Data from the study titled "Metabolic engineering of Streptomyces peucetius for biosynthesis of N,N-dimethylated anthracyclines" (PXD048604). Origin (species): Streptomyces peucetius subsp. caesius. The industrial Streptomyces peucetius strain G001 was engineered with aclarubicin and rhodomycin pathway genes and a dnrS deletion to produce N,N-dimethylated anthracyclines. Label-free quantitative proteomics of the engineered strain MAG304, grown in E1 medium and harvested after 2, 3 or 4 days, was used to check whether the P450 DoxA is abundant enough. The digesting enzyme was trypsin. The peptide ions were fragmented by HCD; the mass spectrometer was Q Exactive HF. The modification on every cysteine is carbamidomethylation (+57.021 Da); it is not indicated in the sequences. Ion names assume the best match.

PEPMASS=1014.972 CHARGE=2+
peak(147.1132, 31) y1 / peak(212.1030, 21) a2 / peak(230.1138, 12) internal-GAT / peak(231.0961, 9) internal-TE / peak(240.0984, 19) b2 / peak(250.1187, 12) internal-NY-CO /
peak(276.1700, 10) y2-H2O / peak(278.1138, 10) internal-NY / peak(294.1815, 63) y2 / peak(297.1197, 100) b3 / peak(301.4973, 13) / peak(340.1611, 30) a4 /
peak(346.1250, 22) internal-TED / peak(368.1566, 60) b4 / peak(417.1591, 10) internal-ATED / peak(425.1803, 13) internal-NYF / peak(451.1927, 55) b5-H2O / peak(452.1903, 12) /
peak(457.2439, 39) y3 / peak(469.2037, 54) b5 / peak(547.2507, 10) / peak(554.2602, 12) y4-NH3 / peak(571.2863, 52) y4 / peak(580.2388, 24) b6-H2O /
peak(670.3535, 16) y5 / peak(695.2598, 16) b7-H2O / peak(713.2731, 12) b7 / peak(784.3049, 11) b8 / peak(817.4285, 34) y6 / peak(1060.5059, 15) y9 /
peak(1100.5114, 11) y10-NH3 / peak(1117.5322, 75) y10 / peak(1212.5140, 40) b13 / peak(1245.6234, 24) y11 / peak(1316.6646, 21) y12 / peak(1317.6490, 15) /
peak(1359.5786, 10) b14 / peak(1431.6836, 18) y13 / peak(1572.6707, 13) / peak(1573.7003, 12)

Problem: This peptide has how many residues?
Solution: It has 19 residues.

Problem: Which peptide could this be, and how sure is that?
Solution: [-17.0265]-QQGATEDAKGGADFVNYFK
Certainty: very strong, 99%

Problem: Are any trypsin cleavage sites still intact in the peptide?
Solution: The missed-cleavage count is 1, with no cut after K9.

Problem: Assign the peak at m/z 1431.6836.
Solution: The signal at m/z 1431.6836 corresponds to y13, namely the last 13 residues (DAKGGADFVNYFK), charge 1+.

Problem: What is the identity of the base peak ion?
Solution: mz=297.1197; ion=b3; description=the first 3 residues (QQG), charge 1+

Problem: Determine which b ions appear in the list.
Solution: b2, b3, b4, b5, b7, b8, b13 and b14.